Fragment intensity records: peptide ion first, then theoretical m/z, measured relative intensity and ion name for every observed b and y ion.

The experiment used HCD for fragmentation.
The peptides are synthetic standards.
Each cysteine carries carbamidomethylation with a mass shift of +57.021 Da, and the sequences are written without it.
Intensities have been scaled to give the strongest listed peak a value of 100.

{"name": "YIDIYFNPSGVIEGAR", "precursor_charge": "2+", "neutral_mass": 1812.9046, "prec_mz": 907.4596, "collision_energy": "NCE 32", "mz": [175.12, 277.15, 303.18, 392.18, 432.22, 443.24, 505.27, 545.30, 644.37, 668.33, 701.39, 788.43, 815.40, 885.48, 999.52, 1146.59, 1309.65, 1422.74, 1537.76], "ab": [5, 24, 14, 95, 6, 2, 10, 8, 2, 3, 6, 8, 2, 100, 49, 60, 55, 7, 16], "ion": ["y1", "b2", "y3", "b3", "y4", "y9++", "b4", "y5", "y6", "b5", "y7", "y8", "b6", "y9", "y10", "y11", "y12", "y13", "y14"]}

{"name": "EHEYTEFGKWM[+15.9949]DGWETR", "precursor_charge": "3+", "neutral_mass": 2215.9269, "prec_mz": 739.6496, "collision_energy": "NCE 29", "mz": [175.12, 267.11, 276.17, 382.17, 396.15, 405.21, 548.73, 559.21, 591.29, 612.78, 641.29, 648.31, 714.82, 763.34, 779.34, 829.87, 910.37, 911.40, 936.37, 975.92, 993.39, 1096.45, 1281.57], "ab": [30, 100, 44, 10, 58, 14, 12, 8, 9, 10, 21, 67, 20, 35, 19, 41, 30, 49, 8, 47, 9, 36, 9], "ion": ["y1", "b2", "y2", "y6++", "b3", "y3", "y8++", "b4", "y4", "y9++", "y10++", "y5", "y11++", "y6", "y12++", "y13++", "y7", "y14++", "b7", "y15++", "b8", "y8", "y10"]}

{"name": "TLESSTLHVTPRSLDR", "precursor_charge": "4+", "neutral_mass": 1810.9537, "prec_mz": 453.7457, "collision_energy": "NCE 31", "mz": [175.12, 215.14, 360.87, 372.21, 398.56, 422.74, 432.25, 461.26, 472.27, 490.26, 533.28, 540.80, 570.98, 597.34, 647.86, 691.38, 734.90, 799.42], "ab": [36, 32, 27, 7, 10, 23, 10, 17, 47, 24, 11, 100, 2, 45, 36, 40, 40, 7], "ion": ["y1", "b2", "y9+++", "y6++", "y10+++", "y7++", "y11+++", "y12+++", "y8++", "y4", "y14+++", "y9++", "y15+++", "y10++", "y11++", "y12++", "y13++", "y14++"]}

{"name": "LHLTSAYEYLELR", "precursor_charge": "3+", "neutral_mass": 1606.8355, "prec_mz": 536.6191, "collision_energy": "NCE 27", "mz": [175.12, 251.15, 265.67, 288.20, 312.18, 347.20, 364.23, 393.71, 417.25, 458.23, 465.28, 493.25, 530.33, 552.31, 623.35, 693.39, 786.41, 822.44, 915.46, 985.50, 1078.52], "ab": [12, 10, 11, 32, 4, 17, 9, 4, 65, 4, 12, 6, 73, 7, 65, 100, 37, 42, 44, 6, 12], "ion": ["y1", "b2", "y4++", "y2", "b6++", "y5++", "b3", "b7++", "y3", "b8++", "b4", "y7++", "y4", "b5", "b6", "y5", "b7", "y6", "b8", "y7", "b9"]}

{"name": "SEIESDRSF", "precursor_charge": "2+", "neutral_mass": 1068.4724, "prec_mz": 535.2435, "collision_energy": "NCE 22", "mz": [166.09, 217.08, 253.12, 330.17, 409.22, 427.21, 452.70, 459.21, 491.73, 524.25, 546.24, 611.28, 740.32, 817.37, 853.41, 904.40], "ab": [5, 98, 5, 36, 3, 68, 3, 18, 3, 12, 3, 64, 100, 6, 90, 6], "ion": ["y1", "b2", "y2", "b3", "y3", "y7++", "b8++", "b4", "y8++", "y4", "b5", "y5", "y6", "b7", "y7", "b8"]}

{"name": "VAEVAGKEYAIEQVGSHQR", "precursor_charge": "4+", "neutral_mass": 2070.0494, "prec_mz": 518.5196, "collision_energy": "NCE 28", "mz": [171.11, 175.12, 220.62, 264.14, 292.65, 300.16, 303.18, 342.18, 351.85, 399.22, 406.21, 440.24, 470.26, 470.73, 509.76, 515.60, 527.28, 534.61, 558.28, 562.79, 584.29, 591.31, 634.32, 644.33, 658.00, 683.36, 708.85, 772.89, 784.42, 801.41, 811.42, 836.92, 886.46, 940.46, 947.48, 1018.52, 1053.54], "ab": [59, 6, 1, 3, 12, 30, 8, 12, 3, 3, 10, 9, 2, 21, 4, 1, 33, 13, 50, 11, 100, 42, 58, 10, 76, 37, 17, 4, 6, 19, 27, 32, 9, 17, 2, 7, 4], "ion": ["b2", "y1", "y3++", "y4++", "y5++", "b3", "y2", "y6++", "y9+++", "b4", "y7++", "y3", "b5", "y8++", "b10++", "y13+++", "b6", "y14+++", "y15+++", "y10++", "y5", "y16+++", "y17+++", "y11++", "y18+++", "y6", "y12++", "y13++", "b8", "y14++", "y7", "y15++", "y16++", "y8", "b9", "b10", "y9"]}

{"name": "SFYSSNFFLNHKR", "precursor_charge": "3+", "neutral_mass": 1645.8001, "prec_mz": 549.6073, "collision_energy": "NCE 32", "mz": [175.12, 235.11, 277.66, 303.21, 334.20, 398.17, 407.74, 440.27, 481.27, 538.29, 554.32, 581.81, 625.33, 667.40, 706.86, 780.39, 814.47, 961.54, 1075.58, 1162.61, 1249.64], "ab": [18, 38, 1, 10, 1, 3, 5, 12, 9, 12, 27, 38, 85, 31, 100, 3, 43, 18, 9, 10, 4], "ion": ["y1", "b2", "y4++", "y2", "y5++", "b3", "y6++", "y3", "y7++", "y8++", "y4", "y9++", "y10++", "y5", "y11++", "y12++", "y6", "y7", "y8", "y9", "y10"]}

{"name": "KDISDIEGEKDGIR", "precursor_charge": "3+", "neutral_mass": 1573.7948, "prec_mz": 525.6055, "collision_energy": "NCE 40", "mz": [175.12, 244.13, 288.20, 294.68, 345.22, 357.21, 387.71, 452.23, 460.25, 508.77, 559.27, 566.29, 588.35, 609.80, 666.34, 672.36, 717.39, 723.86, 774.41, 903.45, 1016.54, 1131.56, 1218.60], "ab": [44, 15, 4, 8, 100, 8, 14, 8, 35, 15, 26, 10, 41, 25, 4, 12, 12, 5, 80, 59, 12, 14, 19], "ion": ["y1", "b2", "y2", "y5++", "y3", "b3", "y7++", "y8++", "y4", "y9++", "b5", "y10++", "y5", "y11++", "y12++", "b6", "y6", "y13++", "y7", "y8", "y9", "y10", "y11"]}

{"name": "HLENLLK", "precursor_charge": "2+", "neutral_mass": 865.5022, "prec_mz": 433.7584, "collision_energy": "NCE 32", "mz": [147.11, 251.15, 260.20, 373.28, 380.19, 487.32, 494.24, 607.32, 616.37, 720.40, 729.45], "ab": [55, 61, 23, 5, 10, 9, 100, 97, 24, 11, 28], "ion": ["y1", "b2", "y2", "y3", "b3", "y4", "b4", "b5", "y5", "b6", "y6"]}

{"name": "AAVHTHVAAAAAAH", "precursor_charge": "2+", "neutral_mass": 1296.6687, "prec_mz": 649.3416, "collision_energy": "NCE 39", "mz": [143.08, 156.08, 227.11, 242.15, 298.15, 358.70, 369.19, 379.21, 394.21, 429.73, 440.23, 465.25, 480.26, 500.77, 511.26, 528.77, 582.30, 617.32, 681.37, 716.38, 787.42, 818.43, 858.46, 919.47, 929.50, 1000.53, 1071.57, 1142.61], "ab": [4, 100, 26, 2, 7, 4, 4, 13, 11, 21, 3, 14, 14, 3, 3, 1, 6, 14, 4, 11, 8, 4, 8, 3, 7, 6, 4, 1], "ion": ["b2", "y1", "y2", "b3", "y3", "b7++", "y4", "b4", "b8++", "b9++", "y5", "b10++", "b5", "b11++", "y6", "y11++", "y7", "b6", "y8", "b7", "b8", "y9", "b9", "y10", "b10", "b11", "b12", "b13"]}

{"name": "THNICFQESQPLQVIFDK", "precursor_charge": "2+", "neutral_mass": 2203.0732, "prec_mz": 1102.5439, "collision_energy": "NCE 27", "mz": [147.11, 239.11, 262.14, 353.16, 409.21, 466.24, 522.29, 621.36, 626.27, 749.42, 773.34, 841.90, 901.40, 959.56, 1030.44, 1052.02, 1117.47, 1174.65, 1245.53, 1303.69, 1431.75, 1578.82, 1583.73, 1682.80, 1738.85, 1795.88, 1851.93], "ab": [13, 97, 20, 62, 57, 73, 63, 32, 23, 22, 20, 16, 28, 100, 29, 15, 15, 30, 48, 36, 17, 23, 19, 25, 47, 19, 14], "ion": ["y1", "b2", "y2", "b3", "y3", "b4", "y4", "y5", "b5", "y6", "b6", "b14++", "b7", "y8", "b8", "y17++", "b9", "y10", "b10", "y11", "y12", "y13", "b13", "b14", "y14", "b15", "y15"]}

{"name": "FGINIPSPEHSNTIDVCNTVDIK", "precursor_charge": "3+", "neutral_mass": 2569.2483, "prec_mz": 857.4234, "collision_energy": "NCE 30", "mz": [147.11, 205.10, 260.20, 318.18, 375.22, 432.22, 474.29, 545.31, 575.34, 689.38, 808.39, 849.41, 921.44, 948.48, 964.95, 1013.48, 1063.51, 1070.02, 1127.04, 1176.59, 1277.64, 1391.68, 1478.72, 1615.77], "ab": [7, 8, 17, 9, 10, 37, 3, 22, 3, 2, 8, 8, 32, 9, 7, 100, 16, 8, 9, 5, 3, 3, 4, 1], "ion": ["y1", "b2", "y2", "b3", "y3", "b4", "y4", "b5", "y5", "y6", "y14++", "y7", "y16++", "y8", "y17++", "y18++", "y9", "y19++", "y20++", "y10", "y11", "y12", "y13", "y14"]}

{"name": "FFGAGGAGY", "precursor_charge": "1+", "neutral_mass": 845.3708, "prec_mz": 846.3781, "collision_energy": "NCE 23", "mz": [182.08, 239.10, 295.14, 310.14, 352.17, 367.16, 423.20, 424.18, 480.22, 495.22, 537.25, 552.24, 608.28, 665.30, 699.31], "ab": [2, 8, 3, 6, 17, 6, 15, 38, 24, 20, 35, 86, 100, 38, 15], "ion": ["y1", "y2", "b2", "y3", "b3", "y4", "b4", "y5", "b5", "y6", "b6", "y7", "b7", "b8", "y8"]}

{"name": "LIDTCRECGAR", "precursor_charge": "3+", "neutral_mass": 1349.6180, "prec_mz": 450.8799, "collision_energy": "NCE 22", "mz": [227.18, 454.69, 505.22, 562.73, 619.27], "ab": [7, 2, 8, 100, 18], "ion": ["b2", "y7++", "y8++", "y9++", "y10++"]}